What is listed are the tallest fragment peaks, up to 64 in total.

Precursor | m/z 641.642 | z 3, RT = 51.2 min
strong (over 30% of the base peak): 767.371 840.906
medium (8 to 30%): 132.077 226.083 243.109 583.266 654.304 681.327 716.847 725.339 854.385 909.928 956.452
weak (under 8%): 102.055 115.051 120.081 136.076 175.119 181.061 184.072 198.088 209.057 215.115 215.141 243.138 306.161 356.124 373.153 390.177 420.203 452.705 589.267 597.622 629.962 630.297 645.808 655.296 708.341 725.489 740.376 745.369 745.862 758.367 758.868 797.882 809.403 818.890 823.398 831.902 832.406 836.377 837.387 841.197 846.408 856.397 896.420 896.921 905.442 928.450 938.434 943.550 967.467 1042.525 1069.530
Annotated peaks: nothing assigned
Candidate: unknown
Precursor neutral mass: 1921.904 Da

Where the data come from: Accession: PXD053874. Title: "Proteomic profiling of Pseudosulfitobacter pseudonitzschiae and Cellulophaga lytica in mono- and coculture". Organisms in this study: Cellulophaga lytica and Pseudosulfitobacter pseudonitzschiae. The study examines how coculture on agar affects the proteomes of the marine bacteria Pseudosulfitobacter pseudonitzschiae SW and Cellulophaga lytica PlyA2, which interact through microbial hitchhiking. Monocultures of each strain and cocultures were grown on rich marine agar, with four biological replicate plates per condition, and analysed by label-free shotgun proteomics. Sample details: material: cells from agar colonies; medium: RMAR agar (1.2% agar). Digested with trypsin. Measured on Orbitrap Exploris 480 (HCD).